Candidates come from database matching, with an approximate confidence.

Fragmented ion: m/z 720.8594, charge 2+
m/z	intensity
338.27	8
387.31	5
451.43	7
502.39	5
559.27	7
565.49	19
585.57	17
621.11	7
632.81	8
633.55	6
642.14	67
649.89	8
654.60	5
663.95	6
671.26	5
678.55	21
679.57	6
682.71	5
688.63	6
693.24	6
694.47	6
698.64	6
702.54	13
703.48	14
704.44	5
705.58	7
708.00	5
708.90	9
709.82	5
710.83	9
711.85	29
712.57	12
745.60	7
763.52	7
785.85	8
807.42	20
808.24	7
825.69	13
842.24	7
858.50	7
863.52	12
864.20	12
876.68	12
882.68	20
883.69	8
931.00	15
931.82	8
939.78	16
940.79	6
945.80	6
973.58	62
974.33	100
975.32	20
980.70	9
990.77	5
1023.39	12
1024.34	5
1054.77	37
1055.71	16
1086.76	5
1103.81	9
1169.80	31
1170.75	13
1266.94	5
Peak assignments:
338.27: y2 +YR
451.43: y3 +L
565.49: y4 +N
678.55: y5 +L
825.69: y6 +F
882.68: y7 +G
939.78: y8 +G
1054.77: y9 +N[Deamidated]
1169.80: y10 +D
585.57: y10^2+
642.14: y11^2+ +L
387.31: b4
502.39: b5 +N[Deamidated]
763.52: b8 +GGF
876.68: b9 +L
990.77: b10 +N
1103.81: b11 +L
1266.94: b12 +Y
745.60: b8-H2O
973.58: b10-NH3
1086.76: b11-NH3
679.57: y5 13C
883.69: y7 13C
940.79: y8 13C
1055.71: y9 13C
1170.75: y10 13C
Likeliest peptide: SALDN[Deamidated]GGFLNLYR
Chance of being right: 99%
Could also be: none close
Modified residues: deamidation on N5
Elemental formula: C64H97N17O21
Calculated monoisotopic mass: 1439.7045 Da
Stretches of unproven order: S1-A2

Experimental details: The biological material was derived from Selaginella moellendorffii. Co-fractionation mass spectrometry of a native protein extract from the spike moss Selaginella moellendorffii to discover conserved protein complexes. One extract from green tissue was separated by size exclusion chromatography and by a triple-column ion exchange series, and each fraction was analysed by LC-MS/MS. Experimental condition: run type: fraction series; material: green tissue; extract: native protein extract, size exclusion chromatography; fraction: SEC fraction 20. Proteins were proteolysed with trypsin. The data come from Orbitrap Fusion Lumos. Fragment masses are of low resolution, good to about 0.5 m/z.